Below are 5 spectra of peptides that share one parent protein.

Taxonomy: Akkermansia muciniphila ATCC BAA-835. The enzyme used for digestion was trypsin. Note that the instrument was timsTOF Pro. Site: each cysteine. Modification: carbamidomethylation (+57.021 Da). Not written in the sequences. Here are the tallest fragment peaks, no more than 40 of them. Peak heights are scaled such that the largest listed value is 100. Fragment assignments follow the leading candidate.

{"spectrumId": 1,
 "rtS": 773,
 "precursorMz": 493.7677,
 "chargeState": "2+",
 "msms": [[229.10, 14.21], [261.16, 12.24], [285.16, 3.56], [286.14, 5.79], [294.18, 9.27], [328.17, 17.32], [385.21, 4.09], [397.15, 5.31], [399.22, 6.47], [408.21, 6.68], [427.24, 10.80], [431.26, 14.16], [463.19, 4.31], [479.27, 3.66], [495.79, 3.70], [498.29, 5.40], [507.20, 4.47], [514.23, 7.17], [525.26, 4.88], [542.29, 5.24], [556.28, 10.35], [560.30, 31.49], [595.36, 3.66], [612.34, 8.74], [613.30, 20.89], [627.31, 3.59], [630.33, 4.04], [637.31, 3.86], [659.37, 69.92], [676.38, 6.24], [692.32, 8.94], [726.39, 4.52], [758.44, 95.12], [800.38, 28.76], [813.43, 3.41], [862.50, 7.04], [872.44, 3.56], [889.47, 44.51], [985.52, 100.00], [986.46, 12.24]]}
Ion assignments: 261.16 [y2 +NK]; 431.26 [y4 +GI]; 560.30 [y5 +E]; 659.37 [y6 +V]; 758.44 [y7 +V]; 889.47 [y8 +M]; 229.10 [b2 +PM]; 328.17 [b3 +V]; 427.24 [b4 +V]; 556.28 [b5 +E]; 613.30 [b6 +G]; 726.39 [b7 +I]; 542.29 [y5-H2O]; 872.44 [y8-NH3]; 385.21 [internal VVEG]; 399.22 [internal VEGI]
Top hit: PMVVEGINK 99%

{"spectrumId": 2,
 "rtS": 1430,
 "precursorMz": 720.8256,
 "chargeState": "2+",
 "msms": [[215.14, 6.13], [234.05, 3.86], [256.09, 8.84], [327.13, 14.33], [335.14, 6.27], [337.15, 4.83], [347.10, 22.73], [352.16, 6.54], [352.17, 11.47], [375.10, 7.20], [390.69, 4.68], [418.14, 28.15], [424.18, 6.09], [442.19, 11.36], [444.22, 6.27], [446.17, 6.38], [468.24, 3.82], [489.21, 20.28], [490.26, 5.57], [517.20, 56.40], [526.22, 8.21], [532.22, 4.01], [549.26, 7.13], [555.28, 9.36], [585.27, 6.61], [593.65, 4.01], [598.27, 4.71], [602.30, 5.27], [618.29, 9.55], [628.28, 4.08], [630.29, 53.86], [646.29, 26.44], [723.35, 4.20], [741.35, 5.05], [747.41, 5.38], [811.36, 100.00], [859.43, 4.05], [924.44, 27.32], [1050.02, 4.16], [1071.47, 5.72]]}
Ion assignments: 352.17 [y2 +WF]; 526.22 [y4 +SS]; 811.36 [y7 +PTS]; 924.44 [y8 +L]; 347.10 [b3 +ADC]; 418.14 [b4 +A]; 517.20 [b5 +V]; 630.29 [b6 +L]; 1071.47 [b11-H2O]; 489.21 [a5]; 602.30 [a6]; 446.17 [internal DCAV]
Top hit: ADCAVLPTSSSWF 99%

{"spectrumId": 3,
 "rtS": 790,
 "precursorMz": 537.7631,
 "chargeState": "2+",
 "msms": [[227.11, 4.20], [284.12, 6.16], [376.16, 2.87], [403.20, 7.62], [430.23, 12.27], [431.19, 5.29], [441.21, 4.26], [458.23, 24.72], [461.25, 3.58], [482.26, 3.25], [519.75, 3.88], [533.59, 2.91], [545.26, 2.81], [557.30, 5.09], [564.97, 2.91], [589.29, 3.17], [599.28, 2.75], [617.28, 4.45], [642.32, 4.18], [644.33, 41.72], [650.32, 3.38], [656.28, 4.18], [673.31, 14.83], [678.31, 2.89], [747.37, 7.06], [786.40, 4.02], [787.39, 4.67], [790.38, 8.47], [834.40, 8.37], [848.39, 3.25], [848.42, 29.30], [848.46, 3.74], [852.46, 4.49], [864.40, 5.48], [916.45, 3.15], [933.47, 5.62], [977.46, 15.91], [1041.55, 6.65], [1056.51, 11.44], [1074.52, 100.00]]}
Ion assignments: 458.23 [y4]; 557.30 [y5 +V]; 644.33 [y6 +S]; 848.42 [y8 +GF]; 977.46 [y9 +E]; 227.11 [b2 +PE]; 284.12 [b3 +G]; 431.19 [b4 +F]; 617.28 [b6 +SV]; 441.21 [y4-NH3]; 599.28 [b6-H2O]; 403.20 [a4]; 589.29 [a6]; 1074.52 [precursor]
Top hit: PEGFSVPEGR 99%

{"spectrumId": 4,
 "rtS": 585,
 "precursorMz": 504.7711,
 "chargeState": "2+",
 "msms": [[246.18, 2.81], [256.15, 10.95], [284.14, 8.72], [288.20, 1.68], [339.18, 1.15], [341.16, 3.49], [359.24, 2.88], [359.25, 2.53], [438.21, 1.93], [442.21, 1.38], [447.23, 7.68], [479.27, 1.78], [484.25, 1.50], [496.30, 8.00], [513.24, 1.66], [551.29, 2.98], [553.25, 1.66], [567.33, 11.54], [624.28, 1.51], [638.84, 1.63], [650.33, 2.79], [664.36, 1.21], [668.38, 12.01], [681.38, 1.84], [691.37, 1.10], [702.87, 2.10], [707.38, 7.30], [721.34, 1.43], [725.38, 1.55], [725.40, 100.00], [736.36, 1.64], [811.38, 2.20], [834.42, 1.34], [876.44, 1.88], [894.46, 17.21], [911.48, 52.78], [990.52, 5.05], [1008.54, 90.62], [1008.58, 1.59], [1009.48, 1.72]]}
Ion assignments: 288.20 [y2 +LR]; 359.24 [y3 +A]; 496.30 [y4 +H]; 567.33 [y5 +A]; 668.38 [y6 +T]; 725.40 [y7 +G]; 911.48 [y8 +W]; 284.14 [b2 +PW]; 341.16 [b3 +G]; 442.21 [b4 +T]; 513.24 [b5 +A]; 721.34 [b7 +HA]; 834.42 [b8 +L]; 479.27 [y4-NH3]; 894.46 [y8-NH3]; 447.23 [y8-H2O²⁺]; 256.15 [a2]; 1008.54 [precursor]
Top hit: PWGTAHALR 99%

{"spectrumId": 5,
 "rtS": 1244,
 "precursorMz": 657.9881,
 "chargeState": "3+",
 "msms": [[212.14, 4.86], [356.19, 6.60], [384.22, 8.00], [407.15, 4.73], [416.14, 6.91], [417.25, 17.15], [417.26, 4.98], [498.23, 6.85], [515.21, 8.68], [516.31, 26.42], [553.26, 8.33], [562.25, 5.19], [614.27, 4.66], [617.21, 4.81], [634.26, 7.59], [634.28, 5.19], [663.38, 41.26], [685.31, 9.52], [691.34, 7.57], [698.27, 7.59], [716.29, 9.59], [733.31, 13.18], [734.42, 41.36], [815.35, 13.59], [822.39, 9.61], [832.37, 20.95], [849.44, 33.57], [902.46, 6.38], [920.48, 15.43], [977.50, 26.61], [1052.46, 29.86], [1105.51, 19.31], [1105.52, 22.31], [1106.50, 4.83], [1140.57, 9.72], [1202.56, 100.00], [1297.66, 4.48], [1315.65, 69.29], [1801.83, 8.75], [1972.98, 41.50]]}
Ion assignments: 417.25 [y4]; 516.31 [y5 +V]; 663.38 [y6 +F]; 734.42 [y7 +A]; 849.44 [y8 +D]; 920.48 [y9 +A]; 977.50 [y10 +G]; 1140.57 [y11 +Y]; 1801.83 [y17]; 384.22 [b4]; 685.31 [b7 +ADD]; 832.37 [b8 +F]; 1052.46 [b10 +YG]; 902.46 [y9-H2O]; 553.26 [b6-NH3]; 815.35 [b8-NH3]; 1105.51 [b11-H2O]; 1106.50 [b11-NH3]; 407.15 [internal YGAD]; 416.14 [internal NADD]
Top hit: AVVNADDFYGADAFVQAAK 99%

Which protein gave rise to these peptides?
Nucleotidyl transferase domain-containing protein (Amuc_0031, B2UL89).

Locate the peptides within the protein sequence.
PEGFSVPEGR (74-83), PWGTAHALR (86-94), AVVNADDFYGADAFVQAAK (105-123), ADCAVLPTSSSWF (250-262), PMVVEGINK (271-279).

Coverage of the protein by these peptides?
Out of 291 residues, 60; that is 21%.